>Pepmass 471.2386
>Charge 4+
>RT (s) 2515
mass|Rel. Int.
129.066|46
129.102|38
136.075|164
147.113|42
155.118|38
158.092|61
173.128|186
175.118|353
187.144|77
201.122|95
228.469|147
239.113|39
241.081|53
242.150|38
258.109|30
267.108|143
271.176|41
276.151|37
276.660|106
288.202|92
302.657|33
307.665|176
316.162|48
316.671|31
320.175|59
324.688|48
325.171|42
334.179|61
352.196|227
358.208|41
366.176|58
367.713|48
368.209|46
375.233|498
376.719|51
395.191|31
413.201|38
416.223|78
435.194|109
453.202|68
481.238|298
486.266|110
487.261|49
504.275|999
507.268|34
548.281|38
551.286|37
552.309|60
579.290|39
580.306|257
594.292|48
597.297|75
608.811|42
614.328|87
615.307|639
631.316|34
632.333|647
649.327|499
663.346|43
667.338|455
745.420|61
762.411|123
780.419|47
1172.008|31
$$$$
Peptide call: SRTAYSGGAEDLERELK - 0.90
Formula: C78H128N24O30
Theoretical neutral mass: 1880.9228 Da
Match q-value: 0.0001
Protein: RNA-binding motif protein, X-linked 2 (RBMX2, Q9Y388)
Protein positions: 227-243
Precursor neutral mass: 1880.925 Da
Peak labels: y(1) (147.11); y(10)^2+ (580.31); y(11)^2+ (608.81); b(4) (416.22); b(5) (579.29); y(1)-H2O (129.10); y(8)-H2O^2+ (507.27); immonium Y (136.08)

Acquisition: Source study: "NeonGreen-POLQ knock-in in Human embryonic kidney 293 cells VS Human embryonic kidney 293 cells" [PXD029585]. The sample comes from Homo sapiens. Recorded for this sample: strain: HEK-293T; material: nuclear extract; extract: mNeonGreen-Trap immunoprecipitation. Peptides were produced with trypsin as the protease. For these measurements the instrument was Orbitrap Exploris 480 and fragmentation was done by HCD.